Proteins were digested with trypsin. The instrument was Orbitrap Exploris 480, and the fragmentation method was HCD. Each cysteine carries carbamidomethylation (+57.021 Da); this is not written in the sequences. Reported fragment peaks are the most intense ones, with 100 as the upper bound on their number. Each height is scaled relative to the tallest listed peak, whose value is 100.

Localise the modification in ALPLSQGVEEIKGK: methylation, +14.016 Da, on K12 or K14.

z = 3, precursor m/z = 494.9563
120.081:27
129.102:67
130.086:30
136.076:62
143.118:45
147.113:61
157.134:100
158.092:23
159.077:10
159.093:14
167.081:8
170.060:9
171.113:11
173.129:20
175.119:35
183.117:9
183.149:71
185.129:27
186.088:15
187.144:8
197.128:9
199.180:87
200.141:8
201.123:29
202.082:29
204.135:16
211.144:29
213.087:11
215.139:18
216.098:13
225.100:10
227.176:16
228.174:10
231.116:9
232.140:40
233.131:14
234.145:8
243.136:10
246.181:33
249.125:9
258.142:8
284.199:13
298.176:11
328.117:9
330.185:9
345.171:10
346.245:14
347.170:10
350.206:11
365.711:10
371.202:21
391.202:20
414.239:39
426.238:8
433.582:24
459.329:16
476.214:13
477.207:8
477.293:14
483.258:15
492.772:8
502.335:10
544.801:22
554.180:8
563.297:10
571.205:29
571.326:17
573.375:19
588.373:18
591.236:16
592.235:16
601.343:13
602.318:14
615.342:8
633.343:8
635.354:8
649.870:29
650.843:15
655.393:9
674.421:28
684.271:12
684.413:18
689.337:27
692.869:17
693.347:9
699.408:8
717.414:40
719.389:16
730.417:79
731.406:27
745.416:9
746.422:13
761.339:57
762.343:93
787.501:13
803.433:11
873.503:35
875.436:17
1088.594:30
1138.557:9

The ions y1 at 147.113 and y2 at 204.135 fit K12 and not K14. The modified site is K12, giving ALPLSQGVEEIK[Methyl]GK.

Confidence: high
Peak annotations: 157.134 a2 | 129.102 y1-H2O | 147.113 y1 | 717.414 y6 | 873.503 y8 | 130.086 y1-NH3 | 1088.594 y10 | 649.870 y12^2 | 185.129 b2 | 433.582 y12^3 | 544.801 y10^2 | 588.373 y5 | 204.135 y2 | 459.329 y4 | 483.258 internal PLSQG | 346.245 y3 | 601.343 y11^2 | 350.206 y6-H2O^2 | 298.176 internal PLS | 699.408 y6-H2O | 492.772 y9-NH3^2 | 426.238 internal PLSQ